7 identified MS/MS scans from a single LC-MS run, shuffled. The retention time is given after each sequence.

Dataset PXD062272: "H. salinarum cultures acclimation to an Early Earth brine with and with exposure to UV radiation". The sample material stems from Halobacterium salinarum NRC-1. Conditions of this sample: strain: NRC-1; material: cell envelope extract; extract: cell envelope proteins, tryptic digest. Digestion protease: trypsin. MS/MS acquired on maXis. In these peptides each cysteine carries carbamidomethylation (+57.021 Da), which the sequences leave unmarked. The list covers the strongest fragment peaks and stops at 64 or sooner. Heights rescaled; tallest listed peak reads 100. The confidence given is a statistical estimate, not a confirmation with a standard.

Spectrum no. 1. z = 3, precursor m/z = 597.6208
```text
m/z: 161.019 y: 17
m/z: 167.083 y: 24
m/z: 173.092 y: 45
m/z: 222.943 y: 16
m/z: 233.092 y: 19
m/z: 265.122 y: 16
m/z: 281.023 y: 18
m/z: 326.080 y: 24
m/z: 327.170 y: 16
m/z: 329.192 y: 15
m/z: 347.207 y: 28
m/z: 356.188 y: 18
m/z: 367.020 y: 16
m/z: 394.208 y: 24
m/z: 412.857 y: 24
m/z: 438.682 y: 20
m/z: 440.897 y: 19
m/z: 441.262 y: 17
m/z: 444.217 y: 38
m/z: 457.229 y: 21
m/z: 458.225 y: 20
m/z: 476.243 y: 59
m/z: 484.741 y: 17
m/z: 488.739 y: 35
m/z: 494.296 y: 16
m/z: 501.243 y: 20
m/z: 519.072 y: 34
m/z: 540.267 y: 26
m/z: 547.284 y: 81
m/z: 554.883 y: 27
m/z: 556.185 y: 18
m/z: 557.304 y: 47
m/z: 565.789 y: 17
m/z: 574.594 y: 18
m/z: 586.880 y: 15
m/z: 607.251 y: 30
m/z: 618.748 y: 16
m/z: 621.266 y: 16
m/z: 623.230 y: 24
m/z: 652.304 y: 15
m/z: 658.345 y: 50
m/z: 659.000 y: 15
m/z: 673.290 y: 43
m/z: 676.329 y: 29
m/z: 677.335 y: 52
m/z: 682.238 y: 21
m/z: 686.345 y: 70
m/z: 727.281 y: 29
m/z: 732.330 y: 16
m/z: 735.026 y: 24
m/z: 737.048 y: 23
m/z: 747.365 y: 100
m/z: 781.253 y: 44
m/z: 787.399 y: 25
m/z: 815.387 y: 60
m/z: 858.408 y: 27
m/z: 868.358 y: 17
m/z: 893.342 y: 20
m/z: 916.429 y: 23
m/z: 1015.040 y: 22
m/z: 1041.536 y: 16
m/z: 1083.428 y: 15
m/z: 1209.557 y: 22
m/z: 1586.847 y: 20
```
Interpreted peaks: {"b3": 329.192, "y3": 347.207, "b4": 444.217, "y4": 476.243, "y9++": 488.739, "b5-NH3": 540.267, "y5": 547.284, "b5": 557.304, "y6": 676.329, "b6": 686.345, "y7": 747.365, "a7": 787.399, "b7": 815.387, "y8-NH3": 858.408, "b8": 916.429}
Peptide candidates:
1) TRADLEETQAEAETAR (99%)
Eluted at 9.6 min

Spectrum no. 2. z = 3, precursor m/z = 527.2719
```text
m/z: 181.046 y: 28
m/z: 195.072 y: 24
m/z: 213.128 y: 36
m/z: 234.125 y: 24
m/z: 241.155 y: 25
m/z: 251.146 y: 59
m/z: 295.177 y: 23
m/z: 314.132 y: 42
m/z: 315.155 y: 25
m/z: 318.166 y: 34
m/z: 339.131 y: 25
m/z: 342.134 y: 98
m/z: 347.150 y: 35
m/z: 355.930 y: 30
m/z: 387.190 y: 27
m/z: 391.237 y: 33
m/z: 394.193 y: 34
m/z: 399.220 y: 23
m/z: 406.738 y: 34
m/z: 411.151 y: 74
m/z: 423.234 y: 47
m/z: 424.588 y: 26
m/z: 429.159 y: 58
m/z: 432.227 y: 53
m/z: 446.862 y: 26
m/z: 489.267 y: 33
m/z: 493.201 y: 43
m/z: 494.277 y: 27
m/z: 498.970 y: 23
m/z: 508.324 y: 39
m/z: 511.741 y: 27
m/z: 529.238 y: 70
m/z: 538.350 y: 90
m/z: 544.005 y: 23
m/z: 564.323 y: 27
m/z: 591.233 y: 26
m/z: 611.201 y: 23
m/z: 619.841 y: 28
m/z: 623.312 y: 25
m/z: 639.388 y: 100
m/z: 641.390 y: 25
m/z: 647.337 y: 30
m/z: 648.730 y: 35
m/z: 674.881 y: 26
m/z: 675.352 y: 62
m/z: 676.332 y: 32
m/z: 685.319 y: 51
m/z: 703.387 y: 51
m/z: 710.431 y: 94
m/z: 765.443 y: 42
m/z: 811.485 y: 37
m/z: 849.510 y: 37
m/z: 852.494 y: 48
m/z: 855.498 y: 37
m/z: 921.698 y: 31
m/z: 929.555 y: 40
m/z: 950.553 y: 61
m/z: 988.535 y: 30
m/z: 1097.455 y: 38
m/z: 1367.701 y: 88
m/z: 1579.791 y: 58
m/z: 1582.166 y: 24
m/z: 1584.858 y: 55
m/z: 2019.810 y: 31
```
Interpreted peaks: {"b2-H2O": 195.072, "a3": 314.132, "b3": 342.134, "y7++": 391.237, "b4-H2O": 411.151, "int ATLH": 423.234, "b4": 429.159, "y4": 538.350, "y12++": 619.841, "y5": 639.388, "y13-H2O++": 675.352, "y6": 710.431, "y8": 852.494, "y13": 1367.701, "precursor": 1579.791}
Peptide candidates:
1) DPESVEAAAATLHIR (99%)
Eluted at 16.0 min

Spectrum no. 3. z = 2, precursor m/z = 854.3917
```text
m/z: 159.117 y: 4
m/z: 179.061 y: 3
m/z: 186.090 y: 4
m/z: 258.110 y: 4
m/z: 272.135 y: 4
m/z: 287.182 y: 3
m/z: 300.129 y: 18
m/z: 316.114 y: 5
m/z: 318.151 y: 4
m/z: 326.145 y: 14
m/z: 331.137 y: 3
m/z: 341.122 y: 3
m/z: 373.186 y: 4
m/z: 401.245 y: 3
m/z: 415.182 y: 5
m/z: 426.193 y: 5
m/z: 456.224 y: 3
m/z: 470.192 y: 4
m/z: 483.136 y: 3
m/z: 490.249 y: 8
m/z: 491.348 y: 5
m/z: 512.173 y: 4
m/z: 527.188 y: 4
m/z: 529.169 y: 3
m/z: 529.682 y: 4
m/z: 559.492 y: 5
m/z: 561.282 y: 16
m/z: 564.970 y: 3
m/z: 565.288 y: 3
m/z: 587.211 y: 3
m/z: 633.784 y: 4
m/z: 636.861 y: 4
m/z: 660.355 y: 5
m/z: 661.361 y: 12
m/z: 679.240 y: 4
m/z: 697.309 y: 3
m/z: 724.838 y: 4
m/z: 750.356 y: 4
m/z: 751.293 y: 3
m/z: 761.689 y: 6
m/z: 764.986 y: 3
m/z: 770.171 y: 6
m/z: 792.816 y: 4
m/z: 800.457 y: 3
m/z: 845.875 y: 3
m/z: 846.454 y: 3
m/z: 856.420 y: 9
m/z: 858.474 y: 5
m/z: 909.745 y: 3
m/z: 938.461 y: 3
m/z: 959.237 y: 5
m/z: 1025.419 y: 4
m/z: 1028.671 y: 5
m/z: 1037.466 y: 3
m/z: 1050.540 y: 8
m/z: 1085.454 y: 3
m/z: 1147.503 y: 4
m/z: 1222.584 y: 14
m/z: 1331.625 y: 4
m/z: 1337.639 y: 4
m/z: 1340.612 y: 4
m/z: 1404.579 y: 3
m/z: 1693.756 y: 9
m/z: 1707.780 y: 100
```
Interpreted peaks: {"b3": 186.090, "a4": 272.135, "b4": 300.129, "int ADE": 316.114, "int VADE": 415.182, "y4": 490.249, "y5": 561.282, "y6": 660.355, "precursor-NH3++": 845.875, "y8": 846.454, "y10": 1050.540, "b13": 1147.503, "y12": 1222.584, "y13": 1337.639, "precursor": 1707.780}
Peptide candidates:
1) AGGNADGDGFSVVADEVK (99%)
Eluted at 14.9 min

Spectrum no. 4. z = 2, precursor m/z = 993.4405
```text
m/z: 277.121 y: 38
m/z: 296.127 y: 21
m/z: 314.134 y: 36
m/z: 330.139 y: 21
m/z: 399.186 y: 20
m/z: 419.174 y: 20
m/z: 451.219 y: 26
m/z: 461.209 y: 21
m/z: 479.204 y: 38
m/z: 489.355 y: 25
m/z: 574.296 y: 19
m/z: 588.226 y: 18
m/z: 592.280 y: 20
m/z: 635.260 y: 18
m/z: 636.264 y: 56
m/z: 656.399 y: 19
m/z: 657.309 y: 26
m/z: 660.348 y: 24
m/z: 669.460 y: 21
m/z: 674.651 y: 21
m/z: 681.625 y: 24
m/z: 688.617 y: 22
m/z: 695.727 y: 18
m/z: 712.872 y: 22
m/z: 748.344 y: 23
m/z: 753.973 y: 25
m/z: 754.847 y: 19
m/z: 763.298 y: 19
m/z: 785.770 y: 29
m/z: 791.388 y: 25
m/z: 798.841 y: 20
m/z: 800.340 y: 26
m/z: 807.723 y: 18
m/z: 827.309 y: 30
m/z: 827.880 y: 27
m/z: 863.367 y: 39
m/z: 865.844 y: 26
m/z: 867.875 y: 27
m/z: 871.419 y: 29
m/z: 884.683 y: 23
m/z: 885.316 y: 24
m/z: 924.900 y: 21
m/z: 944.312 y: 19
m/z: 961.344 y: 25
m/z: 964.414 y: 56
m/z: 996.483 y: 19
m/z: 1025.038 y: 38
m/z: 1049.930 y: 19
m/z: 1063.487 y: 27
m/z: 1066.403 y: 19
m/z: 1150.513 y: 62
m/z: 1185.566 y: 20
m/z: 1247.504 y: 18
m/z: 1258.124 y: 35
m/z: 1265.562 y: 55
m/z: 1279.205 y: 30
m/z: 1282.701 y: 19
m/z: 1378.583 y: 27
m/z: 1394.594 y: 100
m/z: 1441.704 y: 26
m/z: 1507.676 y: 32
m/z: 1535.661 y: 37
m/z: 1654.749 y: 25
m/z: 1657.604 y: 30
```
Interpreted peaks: {"b3-H2O": 314.134, "b4-H2O": 461.209, "b5-H2O": 574.296, "y5": 635.260, "y6": 748.344, "y14++": 827.880, "y7": 863.367, "y8": 964.414, "y9": 1063.487, "y10": 1150.513, "y11": 1265.562, "y12": 1394.594, "y13": 1507.676, "y14": 1654.749}
Peptide candidates:
1) TTEFIEDSVTDIDTDER (99%)
Eluted at 16.9 min

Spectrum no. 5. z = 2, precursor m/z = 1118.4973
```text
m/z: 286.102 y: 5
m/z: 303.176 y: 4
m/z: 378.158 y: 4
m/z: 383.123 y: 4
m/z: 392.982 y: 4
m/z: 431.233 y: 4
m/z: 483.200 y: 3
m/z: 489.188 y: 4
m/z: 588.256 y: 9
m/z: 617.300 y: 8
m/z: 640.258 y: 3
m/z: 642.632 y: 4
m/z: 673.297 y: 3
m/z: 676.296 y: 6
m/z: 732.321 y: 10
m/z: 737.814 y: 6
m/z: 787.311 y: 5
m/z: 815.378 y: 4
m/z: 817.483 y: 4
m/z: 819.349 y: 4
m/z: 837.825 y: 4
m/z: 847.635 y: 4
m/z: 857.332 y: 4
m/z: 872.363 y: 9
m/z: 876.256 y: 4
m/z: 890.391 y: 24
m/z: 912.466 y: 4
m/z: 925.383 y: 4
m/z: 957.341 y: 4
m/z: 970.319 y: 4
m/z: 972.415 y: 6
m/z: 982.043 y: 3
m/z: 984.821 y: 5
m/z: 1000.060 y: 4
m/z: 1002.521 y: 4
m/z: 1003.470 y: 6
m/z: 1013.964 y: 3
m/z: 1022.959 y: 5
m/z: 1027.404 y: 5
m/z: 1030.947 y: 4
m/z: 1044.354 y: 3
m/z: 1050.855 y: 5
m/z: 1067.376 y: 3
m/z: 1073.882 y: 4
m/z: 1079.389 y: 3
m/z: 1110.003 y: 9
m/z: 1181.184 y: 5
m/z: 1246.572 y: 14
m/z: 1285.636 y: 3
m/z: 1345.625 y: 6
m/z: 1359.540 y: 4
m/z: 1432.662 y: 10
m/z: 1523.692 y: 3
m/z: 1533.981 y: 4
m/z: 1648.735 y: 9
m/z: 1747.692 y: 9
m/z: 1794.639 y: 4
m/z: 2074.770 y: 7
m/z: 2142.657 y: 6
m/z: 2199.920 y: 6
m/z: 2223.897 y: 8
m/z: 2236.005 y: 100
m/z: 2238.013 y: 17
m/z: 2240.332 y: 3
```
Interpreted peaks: {"y2": 303.176, "y3": 431.233, "b5": 489.188, "b6": 588.256, "y5": 617.300, "y6": 732.321, "b8-NH3": 787.311, "y8-H2O": 872.363, "y8": 890.391, "b10-H2O": 972.415, "y9": 1003.470, "y19-NH3++": 1030.947, "precursor-NH3++": 1110.003, "y11": 1246.572, "y12": 1345.625, "y13": 1432.662, "y15": 1648.735}
Peptide candidates:
1) SASDQVSESVQDISADADQQR (99%)
Eluted at 14.6 min

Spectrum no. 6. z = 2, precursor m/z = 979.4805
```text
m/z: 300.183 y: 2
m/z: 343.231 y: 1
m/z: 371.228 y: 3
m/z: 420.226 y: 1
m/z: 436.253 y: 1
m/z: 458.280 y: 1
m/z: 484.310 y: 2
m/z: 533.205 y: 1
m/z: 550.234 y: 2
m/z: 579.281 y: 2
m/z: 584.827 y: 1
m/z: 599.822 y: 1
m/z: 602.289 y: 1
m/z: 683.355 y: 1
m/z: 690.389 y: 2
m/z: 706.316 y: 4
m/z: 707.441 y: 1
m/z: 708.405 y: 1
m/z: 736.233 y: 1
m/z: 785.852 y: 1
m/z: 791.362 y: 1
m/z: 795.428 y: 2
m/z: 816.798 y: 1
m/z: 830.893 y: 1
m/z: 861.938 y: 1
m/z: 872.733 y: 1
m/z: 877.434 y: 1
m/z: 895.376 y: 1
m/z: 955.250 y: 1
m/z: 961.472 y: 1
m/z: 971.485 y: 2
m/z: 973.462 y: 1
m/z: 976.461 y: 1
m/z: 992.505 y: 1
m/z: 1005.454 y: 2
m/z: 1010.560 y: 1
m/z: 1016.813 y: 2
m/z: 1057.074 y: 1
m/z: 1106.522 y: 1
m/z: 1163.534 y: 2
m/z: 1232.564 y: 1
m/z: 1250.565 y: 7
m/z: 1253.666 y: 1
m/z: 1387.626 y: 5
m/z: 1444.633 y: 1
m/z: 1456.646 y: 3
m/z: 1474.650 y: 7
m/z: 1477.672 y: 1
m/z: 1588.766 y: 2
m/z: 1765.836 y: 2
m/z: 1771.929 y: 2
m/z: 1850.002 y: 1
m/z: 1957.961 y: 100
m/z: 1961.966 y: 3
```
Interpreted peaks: {"a4": 343.231, "b4": 371.228, "b5": 484.310, "y4-NH3": 533.205, "y4": 550.234, "b7-H2O": 690.389, "y6": 706.316, "b7": 708.405, "y15-NH3++": 785.852, "b8": 795.428, "y17-H2O++": 877.434, "b11-H2O": 992.505, "y9": 1005.454, "y10": 1106.522, "y11": 1163.534, "y12-H2O": 1232.564, "y12": 1250.565, "y13": 1387.626, "y14-H2O": 1456.646, "y14": 1474.650, "b18-H2O": 1765.836, "precursor": 1957.961}
Peptide candidates:
1) VSIALSHSGTGIEGVMEDR (99%)
Eluted at 15.2 min

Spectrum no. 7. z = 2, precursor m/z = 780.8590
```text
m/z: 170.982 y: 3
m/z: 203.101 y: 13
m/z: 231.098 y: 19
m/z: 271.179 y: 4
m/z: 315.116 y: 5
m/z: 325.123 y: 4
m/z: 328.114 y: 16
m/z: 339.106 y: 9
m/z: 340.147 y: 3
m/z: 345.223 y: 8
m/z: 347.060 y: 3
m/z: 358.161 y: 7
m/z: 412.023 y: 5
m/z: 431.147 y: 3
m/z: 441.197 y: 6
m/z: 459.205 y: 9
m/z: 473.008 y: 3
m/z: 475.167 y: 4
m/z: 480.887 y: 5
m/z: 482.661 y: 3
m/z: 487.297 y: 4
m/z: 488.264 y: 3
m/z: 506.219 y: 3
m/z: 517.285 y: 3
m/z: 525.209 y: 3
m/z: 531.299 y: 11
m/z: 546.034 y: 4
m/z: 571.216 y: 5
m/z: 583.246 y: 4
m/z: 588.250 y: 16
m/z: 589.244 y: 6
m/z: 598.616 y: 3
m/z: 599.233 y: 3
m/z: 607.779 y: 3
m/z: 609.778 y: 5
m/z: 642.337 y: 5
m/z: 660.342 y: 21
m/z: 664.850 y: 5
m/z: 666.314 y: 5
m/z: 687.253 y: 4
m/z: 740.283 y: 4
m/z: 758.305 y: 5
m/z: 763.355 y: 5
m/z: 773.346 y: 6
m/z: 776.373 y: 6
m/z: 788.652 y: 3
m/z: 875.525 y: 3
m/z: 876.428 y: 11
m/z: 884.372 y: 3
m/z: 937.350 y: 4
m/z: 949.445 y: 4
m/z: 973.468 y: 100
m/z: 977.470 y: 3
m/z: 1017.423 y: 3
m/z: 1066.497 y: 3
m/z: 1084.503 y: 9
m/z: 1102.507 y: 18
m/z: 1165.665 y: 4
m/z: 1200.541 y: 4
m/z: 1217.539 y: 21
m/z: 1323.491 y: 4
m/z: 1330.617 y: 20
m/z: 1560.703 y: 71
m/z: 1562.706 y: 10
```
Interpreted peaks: {"a2": 203.101, "b2": 231.098, "y2-NH3": 271.179, "int ELD-H2O": 340.147, "y3": 345.223, "int ELD": 358.161, "b4-H2O": 441.197, "b4": 459.205, "y4": 531.299, "b5": 588.250, "y5-H2O": 642.337, "y5": 660.342, "y7": 876.428, "y8": 973.468, "y9-H2O": 1084.503, "y9": 1102.507, "y10": 1217.539, "y11": 1330.617, "precursor": 1560.703}
Peptide candidates:
1) TELDEPTDEWGIR (99%)
Eluted at 16.2 min